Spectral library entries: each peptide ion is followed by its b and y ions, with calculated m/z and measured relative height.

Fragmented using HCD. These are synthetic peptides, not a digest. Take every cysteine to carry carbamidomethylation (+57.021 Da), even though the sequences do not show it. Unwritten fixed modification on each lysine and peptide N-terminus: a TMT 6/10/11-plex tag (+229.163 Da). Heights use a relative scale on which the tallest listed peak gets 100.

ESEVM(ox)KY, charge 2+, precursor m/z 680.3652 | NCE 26
359.2128;81 "b1"
446.2448;19 "b2"
539.3391;25 "y2"
575.2874;68 "b3"
589.8282;100 "b6(2+)"
674.3558;62 "b4"
686.3745;28 "y3"
785.4429;32 "y4"
821.3912;20 "b5"
914.4855;10 "y5"
1001.5175;52 "y6"

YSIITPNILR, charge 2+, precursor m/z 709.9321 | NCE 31
175.1190;51 "y1"
288.2030;4 "y2"
393.2336;41 "b1"
401.2871;3 "y3"
480.2656;36 "b2"
593.3496;39 "b3"
612.3828;25 "y5"
706.4337;64 "b4"
713.4304;34 "y6"
807.4814;99 "b5"
826.5145;50 "y7"
939.5986;32 "y8"
1018.5771;55 "b7"
1026.6306;100 "y9"
1131.6611;28 "b8"
1244.7452;27 "b9"

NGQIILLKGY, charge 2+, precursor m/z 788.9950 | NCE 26
344.2131;13 "b1"
401.2346;6 "b2"
529.2932;19 "b3"
596.3605;26 "y3"
642.3773;28 "b4"
669.9473;100 "b8(2+)"
698.4580;28 "b9(2+)"
709.4446;22 "y4"
755.4613;33 "b5"
822.5287;35 "y5"
868.5453;34 "b6"
935.6127;32 "y6"
981.6295;26 "b7"
1048.6968;22 "y7"
1176.7554;8 "y8"
1233.7769;20 "y9"

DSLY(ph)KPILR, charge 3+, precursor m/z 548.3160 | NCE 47
175.1190;100 "y1"
288.2030;28 "y2"
345.1971;37 "b1"
401.2871;2 "y3"
428.3025;3 "y5(2+)"
432.2292;26 "b2"
498.3398;27 "y4"
545.3132;34 "b3"
549.8173;2 "y6(2+)"
573.3040;29 "b5(2+)"
606.3594;1 "y7(2+)"
621.8304;3 "b6(2+)"
649.8754;5 "y8(2+)"
678.3724;2 "b7(2+)"
788.3429;11 "b4"
855.5977;1 "y5"

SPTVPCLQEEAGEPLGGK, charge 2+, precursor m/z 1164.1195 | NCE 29
317.2022;37 "b1"
376.2757;12 "y1"
433.2972;8 "y2"
490.3187;20 "y3"
515.3027;27 "b3"
603.4027;2 "y4"
614.3711;100 "b4"
700.4555;82 "y5"
829.4981;5 "y6"
857.4376;21 "y14(2+)"
871.4545;6 "b6"
886.5195;20 "y7"
957.5566;22 "y8"
984.5386;7 "b7"
1006.0220;18 "y17(2+)"
1086.5992;13 "y9"
1112.5972;7 "b8"
1215.6418;12 "y10"
1241.6398;8 "b9"
1343.7004;10 "y11"
1370.6824;10 "b10"
1441.7195;6 "b11"
1456.7845;6 "y12"
1498.7410;4 "b12"
1616.8152;3 "y13"
1627.7834;25 "b13"
1713.8679;79 "y14"
1812.9363;3 "y15"
1837.9203;3 "b15"
1894.9418;2 "b16"
1951.9633;2 "b17"

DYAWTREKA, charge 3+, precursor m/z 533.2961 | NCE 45
345.1971;80 "b1"
366.7319;4 "y4(2+)"
447.3128;34 "y2"
508.2605;66 "b2"
510.2954;13 "y6(2+)"
511.7665;4 "b6(2+)"
545.8140;6 "y7(2+)"
576.3555;30 "y3"
579.2976;100 "b3"
627.3456;41 "y8(2+)"
765.3769;20 "b4"
866.4246;9 "b5"

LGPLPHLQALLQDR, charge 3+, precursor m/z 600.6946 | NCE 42
175.1190;25 "y1"
290.1459;2 "y2"
343.2543;9 "b1"
400.2757;43 "b2"
418.2045;4 "y3"
422.7657;19 "b6(2+)"
479.3078;4 "b7(2+)"
497.3285;6 "b3"
531.2885;6 "y4"
543.3371;7 "b8(2+)"
547.3093;3 "y9(2+)"
578.8557;5 "b9(2+)"
595.8356;2 "y10(2+)"
610.4125;100 "b4"
644.3726;6 "y5"
707.4653;3 "b5"
715.4097;16 "y6"
843.4683;20 "y7"
956.5524;18 "y8"
1093.6113;5 "y9"
1190.6641;3 "y10"

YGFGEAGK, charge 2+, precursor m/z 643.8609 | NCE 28
376.2757;21 "y1"
393.2336;88 "b1"
433.2972;39 "y2"
450.2550;41 "b2"
504.3343;73 "y3"
597.3234;48 "b3"
633.3769;18 "y4"
654.3448;20 "b4"
690.3984;68 "y5"
783.3875;57 "b5"
837.4668;32 "y6"
854.4246;20 "b6"
894.4882;100 "y7"
911.4460;11 "b7"